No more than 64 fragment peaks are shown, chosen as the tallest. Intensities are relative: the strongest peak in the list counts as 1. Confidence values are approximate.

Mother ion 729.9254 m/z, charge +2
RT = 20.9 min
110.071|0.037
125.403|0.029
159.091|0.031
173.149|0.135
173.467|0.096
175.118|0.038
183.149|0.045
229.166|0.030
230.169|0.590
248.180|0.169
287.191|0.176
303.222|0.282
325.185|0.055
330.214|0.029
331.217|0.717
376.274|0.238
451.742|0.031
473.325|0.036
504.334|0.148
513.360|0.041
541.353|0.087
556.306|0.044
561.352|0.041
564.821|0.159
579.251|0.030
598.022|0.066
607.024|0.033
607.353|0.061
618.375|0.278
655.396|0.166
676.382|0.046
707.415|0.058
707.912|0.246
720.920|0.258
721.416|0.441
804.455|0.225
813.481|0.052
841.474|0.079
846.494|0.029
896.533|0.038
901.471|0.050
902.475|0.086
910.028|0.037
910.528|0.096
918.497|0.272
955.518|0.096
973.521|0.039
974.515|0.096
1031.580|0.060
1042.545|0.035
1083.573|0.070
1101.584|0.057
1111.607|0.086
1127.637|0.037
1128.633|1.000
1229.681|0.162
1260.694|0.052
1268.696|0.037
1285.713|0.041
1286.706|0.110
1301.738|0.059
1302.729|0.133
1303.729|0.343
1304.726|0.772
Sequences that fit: {"(tmt)-TPLNWNQK(tmt)": "99%"}
Explained intensity: 60%
Bonds covered: 7 of 7
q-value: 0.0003
Precursor neutral mass: 1457.836 Da
Fragment ions: 159.091 is imm W, 230.169 is intact tag, 303.222 is a1, 325.185 is int PLN, 331.217 is b1, 376.274 is y1, 504.334 is y2, 513.360 is a3, 541.353 is b3, 556.306 is y7-NH3²⁺, 564.821 is y7²⁺, 618.375 is y3, 655.396 is b4, 720.920 is prec-H2O²⁺, 721.416 is prec-NH3²⁺, 804.455 is y4, 813.481 is a5, 841.474 is b5, 901.471 is y5-NH3, 918.497 is y5, 955.518 is b6, 1031.580 is y6, 1083.573 is b7, 1111.607 is y7-NH3, 1128.633 is y7

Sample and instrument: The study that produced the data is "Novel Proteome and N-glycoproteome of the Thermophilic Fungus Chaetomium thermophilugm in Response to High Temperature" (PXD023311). Source species: Thermochaetoides thermophila. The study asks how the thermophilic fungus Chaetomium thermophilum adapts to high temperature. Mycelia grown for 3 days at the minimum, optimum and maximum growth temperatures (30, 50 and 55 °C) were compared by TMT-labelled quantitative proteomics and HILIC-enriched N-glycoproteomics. Conditions of this sample: strain: CGMCC 3.17990; material: mycelium; medium: CCM medium; time: 3 days growth; temperature: 30, 50 and 55 °C mixed in one TMT set; fraction: 6. Protease: trypsin. The peptide ions were fragmented by HCD; the mass spectrometer was Q Exactive Plus.